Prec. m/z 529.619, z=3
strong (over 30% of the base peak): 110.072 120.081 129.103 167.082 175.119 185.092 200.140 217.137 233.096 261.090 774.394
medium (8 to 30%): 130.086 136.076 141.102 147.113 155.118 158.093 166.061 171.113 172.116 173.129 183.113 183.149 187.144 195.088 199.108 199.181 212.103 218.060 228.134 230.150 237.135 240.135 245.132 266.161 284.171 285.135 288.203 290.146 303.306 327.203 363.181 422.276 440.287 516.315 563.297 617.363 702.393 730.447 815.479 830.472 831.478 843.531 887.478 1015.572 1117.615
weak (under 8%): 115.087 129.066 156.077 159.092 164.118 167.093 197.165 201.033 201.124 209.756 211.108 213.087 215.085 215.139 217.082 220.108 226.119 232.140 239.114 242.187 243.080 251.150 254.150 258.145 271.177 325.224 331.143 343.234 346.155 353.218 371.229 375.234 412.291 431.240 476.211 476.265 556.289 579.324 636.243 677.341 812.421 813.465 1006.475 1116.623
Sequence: EMIPTKLPNSLMGR (prob. 99%)
Modified residues: none
Elemental formula: C68H119N19O20S2
Monoisotopic mass: 1585.8320 Da
Bonds covered: 11 of 13
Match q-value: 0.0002
Measured neutral mass: 1585.835 Da
Fragment matches: 175.119 (y1); 232.140 (y2); 363.181 (y3); 476.265 (y4); 563.297 (y5); 677.341 (y6); 774.394 (y7); 887.478 (y8); 1015.572 (y9); 1116.623 (y10); 261.090 (b2); 556.289 (b10^2); 158.093 (y1-17); 346.155 (y3-17); 243.080 (b2-18); 233.096 (a2); 325.224 (TKL-18 internal); 327.203 (PTK internal); 343.234 (TKL internal); 440.287 (IPTK internal)

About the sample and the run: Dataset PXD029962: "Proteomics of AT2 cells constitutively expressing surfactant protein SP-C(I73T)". Sample origin: Mus musculus. Recorded for this sample: strain: C57BL/6J; material: isolated lung alveolar type 2 cells; genotype: Sftpc I73T knock-in with Emc3 deletion in AT2 cells (I73T/CreERT;Emc3 flox/flox). The proteins were cleaved with trypsin. Tandem mass spectra were obtained on Q Exactive HF by means of HCD fragmentation.